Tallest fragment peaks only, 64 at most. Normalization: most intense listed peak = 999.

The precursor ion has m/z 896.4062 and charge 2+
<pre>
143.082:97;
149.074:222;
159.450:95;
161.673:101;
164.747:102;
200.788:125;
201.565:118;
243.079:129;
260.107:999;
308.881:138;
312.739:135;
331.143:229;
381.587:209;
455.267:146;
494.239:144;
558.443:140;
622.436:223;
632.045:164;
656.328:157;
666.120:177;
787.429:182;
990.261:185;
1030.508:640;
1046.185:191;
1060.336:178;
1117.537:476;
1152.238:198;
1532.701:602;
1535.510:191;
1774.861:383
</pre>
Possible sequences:
- MQAESQSPTNVDLEDK: very likely, 90%
Monoisotopic mass: 1790.7993 Da
Precursor error: -0.8 ppm
Matched intensity: 43%
Bond coverage: 4 of 15
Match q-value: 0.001
Protein's organism: Mus musculus
Observed mass: 1790.798 Da
Ion assignments: b2-NH3 243.079, b2 260.107, b3 331.143, y9 1030.508, y10 1117.537, y14 1532.701

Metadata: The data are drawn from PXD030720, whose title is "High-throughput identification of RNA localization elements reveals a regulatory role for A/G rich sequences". The sample was obtained from Mus musculus. Proteolysis was carried out with trypsin. Analysis was carried out on Q Exactive HF. The peak lists were processed by MaxQuant, which moves fragments of known charge to their 1+ m/z.